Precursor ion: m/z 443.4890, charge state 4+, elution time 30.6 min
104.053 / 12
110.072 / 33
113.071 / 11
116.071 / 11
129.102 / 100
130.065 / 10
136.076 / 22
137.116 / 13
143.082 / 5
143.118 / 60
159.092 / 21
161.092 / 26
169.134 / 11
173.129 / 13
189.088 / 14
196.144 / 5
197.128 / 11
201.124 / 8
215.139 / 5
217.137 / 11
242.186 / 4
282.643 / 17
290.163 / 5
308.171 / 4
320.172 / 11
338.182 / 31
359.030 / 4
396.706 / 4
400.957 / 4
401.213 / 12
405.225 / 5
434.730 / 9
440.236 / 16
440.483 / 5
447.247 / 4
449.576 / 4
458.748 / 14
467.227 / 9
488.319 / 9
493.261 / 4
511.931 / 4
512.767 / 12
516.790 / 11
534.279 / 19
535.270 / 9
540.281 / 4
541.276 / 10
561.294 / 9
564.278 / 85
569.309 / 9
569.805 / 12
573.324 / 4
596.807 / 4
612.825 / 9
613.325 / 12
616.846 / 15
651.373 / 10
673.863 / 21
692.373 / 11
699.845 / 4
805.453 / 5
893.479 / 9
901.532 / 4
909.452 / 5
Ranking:
  GIHKNTWELKPEYR (confident)
Mods: none
Theoretical neutral mass: 1769.9213 Da
Cleavages seen: 7 of 13
Residues the ladder does not order: G1-I2, K4-E8, Y13-R14
Fragment assignments: 110.07 [imm H], 136.08 [imm Y], 143.12 [a2], 159.09 [imm W], 282.64 [y4²⁺], 290.16 [b3-H2O], 308.17 [b3], 320.17 [y2-H2O], 338.18 [y2], 458.75 [y7-H2O²⁺], 467.23 [y3], 534.28 [y12³⁺], 540.28 [b9²⁺], 564.28 [y4], 692.37 [y5], 805.45 [y6]

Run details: Species: Homo sapiens. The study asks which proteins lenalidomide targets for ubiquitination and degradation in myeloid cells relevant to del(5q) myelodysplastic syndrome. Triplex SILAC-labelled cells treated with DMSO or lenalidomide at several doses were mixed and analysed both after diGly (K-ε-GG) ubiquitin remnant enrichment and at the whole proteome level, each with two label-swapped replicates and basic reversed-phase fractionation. The sample: extract: whole proteome; method: triplex SILAC (light/medium/heavy), basic reversed-phase fractionation, Q Exactive; silac mix: light DMSO, medium lenalidomide 1 uM, heavy lenalidomide 10 uM; fraction: 06. Digestion of the proteins employed trypsin. Fragmented using HCD.